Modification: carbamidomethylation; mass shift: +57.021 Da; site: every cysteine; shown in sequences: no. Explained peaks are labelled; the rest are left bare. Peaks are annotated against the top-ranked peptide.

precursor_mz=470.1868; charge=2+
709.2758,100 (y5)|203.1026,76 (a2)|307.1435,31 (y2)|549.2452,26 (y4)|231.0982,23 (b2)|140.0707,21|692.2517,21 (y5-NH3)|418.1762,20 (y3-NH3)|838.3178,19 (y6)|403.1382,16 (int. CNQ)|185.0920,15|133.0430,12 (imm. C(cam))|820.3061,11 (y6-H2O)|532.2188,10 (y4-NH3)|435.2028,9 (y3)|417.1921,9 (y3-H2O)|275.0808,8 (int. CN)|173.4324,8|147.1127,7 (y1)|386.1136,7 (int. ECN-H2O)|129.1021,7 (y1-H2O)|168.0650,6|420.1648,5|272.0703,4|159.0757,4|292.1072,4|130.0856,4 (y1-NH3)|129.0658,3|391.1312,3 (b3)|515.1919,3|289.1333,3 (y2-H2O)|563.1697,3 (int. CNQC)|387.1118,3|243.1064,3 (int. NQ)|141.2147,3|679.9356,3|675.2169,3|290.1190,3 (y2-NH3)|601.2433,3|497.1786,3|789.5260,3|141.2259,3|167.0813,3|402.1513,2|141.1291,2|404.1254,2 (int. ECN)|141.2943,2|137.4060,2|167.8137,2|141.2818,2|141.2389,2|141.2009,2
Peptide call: TECNQCK
Probability: 99%
Modifications: only the fixed ones
Elemental formula: C34H58N12O15S2
Calculated monoisotopic mass: 938.3586 Da
Precursor error: +0.5 ppm
Backbone bonds with an ion: 6 of 6
From protein: RNA-binding protein EWS (EWSR1, Q01844)
Species: Homo sapiens
Observed mass: 938.359 Da

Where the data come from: In terms of species, the sample is from Homo sapiens. Conditions of this sample: strain: HEK293T; material: cells; extract: FLAG pull-down of PP7-tagged RNA. The digest was prepared with trypsin. Acquisition details: instrument Orbitrap Fusion, fragmentation HCD.